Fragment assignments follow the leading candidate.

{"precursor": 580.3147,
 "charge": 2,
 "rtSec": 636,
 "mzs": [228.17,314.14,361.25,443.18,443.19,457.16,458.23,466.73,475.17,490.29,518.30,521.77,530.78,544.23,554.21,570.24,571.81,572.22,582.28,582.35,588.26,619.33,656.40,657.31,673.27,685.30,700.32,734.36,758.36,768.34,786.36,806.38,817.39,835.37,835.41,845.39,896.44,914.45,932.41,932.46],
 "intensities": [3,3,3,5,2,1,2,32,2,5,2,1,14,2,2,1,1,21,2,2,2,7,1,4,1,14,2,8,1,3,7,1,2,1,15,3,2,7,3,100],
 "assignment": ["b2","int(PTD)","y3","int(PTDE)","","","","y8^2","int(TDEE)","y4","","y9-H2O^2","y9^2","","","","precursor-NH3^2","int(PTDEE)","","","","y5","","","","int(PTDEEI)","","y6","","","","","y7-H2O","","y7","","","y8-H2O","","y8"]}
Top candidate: VKPTDEEITK - 0.99
Molecular formula: C50H86N12O19; Mass error: +1.4 ppm; Share of listed intensity explained: 84%; Residues whose order the peaks leave open: I8-K10

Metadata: This sample is of Adineta vaga origin. Recorded for this sample: material: whole animal soluble protein extract. Proteins were digested with trypsin. Measurements were performed with timsTOF Pro as the instrument.